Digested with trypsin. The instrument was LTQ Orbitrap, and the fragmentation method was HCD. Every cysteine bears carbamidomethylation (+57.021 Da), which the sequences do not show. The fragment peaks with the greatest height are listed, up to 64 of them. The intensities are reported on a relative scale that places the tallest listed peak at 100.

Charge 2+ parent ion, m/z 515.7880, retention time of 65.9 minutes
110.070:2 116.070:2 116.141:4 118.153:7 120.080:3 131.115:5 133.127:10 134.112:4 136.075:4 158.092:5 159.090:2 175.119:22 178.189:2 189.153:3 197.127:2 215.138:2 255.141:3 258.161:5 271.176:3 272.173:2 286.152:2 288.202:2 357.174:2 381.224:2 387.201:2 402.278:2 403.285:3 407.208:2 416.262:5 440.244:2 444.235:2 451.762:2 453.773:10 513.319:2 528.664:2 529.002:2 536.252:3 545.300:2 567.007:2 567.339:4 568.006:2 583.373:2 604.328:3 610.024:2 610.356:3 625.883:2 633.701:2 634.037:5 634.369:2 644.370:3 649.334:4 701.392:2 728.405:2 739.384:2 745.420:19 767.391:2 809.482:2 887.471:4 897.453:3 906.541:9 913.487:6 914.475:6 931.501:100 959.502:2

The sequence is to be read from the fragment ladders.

A neutral mass of 1029.561 Da follows from the precursor at m/z 515.7880 with charge 2+.

y series, reading in from the C-terminus, initial value water plus a proton (19.018):
y1 175.119: +156.101 = R
y2 288.202: +113.083 = L/I
y3 416.262: +128.060 = Q
y4 545.300: +129.038 = E
y5 644.370: +99.070 = V
y6 745.420: +101.050 = T
y7 931.501: +186.081 = W
Intact peptide (MH+) less the final y ion: 99.07 = a mass that would fit V

From the N-terminus, the b series, with one proton (1.007) as its origin:
b2 286.152: +285.145 = possibly E + R, or V + W (order not shown)
b3 387.201: +101.049 = T

So far the sequence reads <gap 99.07>WTVEQLR, with masses in place of the unread parts. Read L as L or I.

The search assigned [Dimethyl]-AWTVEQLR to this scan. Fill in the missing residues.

[Dimethyl]-A weighs 99.068, for the gap of 99.07.
Calculated mass 1029.561 Da; observed 1029.561 Da.

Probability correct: 90%
Labelled peaks:
| m/z | ion |
|---|---|
| 158.092 | y1-NH3 |
| 159.090 | imm. W |
| 175.119 | y1 |
| 258.161 | a2 |
| 271.176 | y2-NH3 |
| 286.152 | b2 |
| 288.202 | y2 |
| 357.174 | VEQ internal |
| 387.201 | b3 |
| 416.262 | y3 |
| 545.300 | y4 |
| 644.370 | y5 |
| 728.405 | y6-NH3 |
| 745.420 | y6 |
| 913.487 | y7-H2O |
| 914.475 | y7-NH3 |
| 931.501 | y7 |